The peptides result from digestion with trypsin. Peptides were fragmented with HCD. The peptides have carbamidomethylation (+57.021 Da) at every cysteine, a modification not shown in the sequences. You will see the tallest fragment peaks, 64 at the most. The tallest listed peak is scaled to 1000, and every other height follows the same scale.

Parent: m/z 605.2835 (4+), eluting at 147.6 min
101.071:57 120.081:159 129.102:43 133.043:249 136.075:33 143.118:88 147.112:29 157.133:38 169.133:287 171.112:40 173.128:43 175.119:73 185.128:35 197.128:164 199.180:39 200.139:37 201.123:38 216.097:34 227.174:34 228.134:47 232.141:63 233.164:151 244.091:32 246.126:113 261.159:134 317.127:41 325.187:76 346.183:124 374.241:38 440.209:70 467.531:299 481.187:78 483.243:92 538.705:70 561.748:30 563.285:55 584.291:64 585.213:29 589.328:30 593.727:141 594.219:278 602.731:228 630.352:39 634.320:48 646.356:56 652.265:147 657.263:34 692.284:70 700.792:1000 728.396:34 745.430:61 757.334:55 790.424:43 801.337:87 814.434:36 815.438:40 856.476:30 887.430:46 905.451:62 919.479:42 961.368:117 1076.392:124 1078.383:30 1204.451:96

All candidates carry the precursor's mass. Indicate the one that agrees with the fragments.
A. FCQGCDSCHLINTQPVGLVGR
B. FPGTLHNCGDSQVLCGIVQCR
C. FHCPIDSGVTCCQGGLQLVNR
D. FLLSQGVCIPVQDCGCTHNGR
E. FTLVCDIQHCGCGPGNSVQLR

Final answer: D, FLLSQGVCIPVQDCGCTHNGR.

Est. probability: 0.99
Interpreted peaks: y12++ (700.792); y12+++ (467.531); internal-PV-CO (169.133); y10-NH3++ (594.219); C(cam) immonium (133.043); y10++ (602.731); internal-PV (197.128); F immonium (120.081); a2 (233.164); y11++ (652.265); y10-H2O++ (593.727); b2 (261.159); y3 (346.183); y9 (1076.392); y8 (961.368); y10 (1204.451); y4 (483.243); y7 (801.337); y8++ (481.187); internal-PVQ (325.187); y1 (175.119); internal-PVQD (440.209); y9++ (538.705); y12-NH3++ (692.284); y5 (584.291); y2 (232.141); b8 (905.451); b7 (745.430); Q immonium (101.071); b6 (646.356); y13++ (757.334); internal-VQ (228.134); b8-H2O (887.430); internal-LS-CO (173.128); internal-GVC (317.127); internal-LL-CO (199.180); internal-LS (201.123); b3 (374.241); internal-VQ-CO (200.139); b7-NH3 (728.396); internal-LL (227.174); internal-PVQDCG (657.263); internal-SQ (216.097); internal-QD (244.091); b5 (589.328)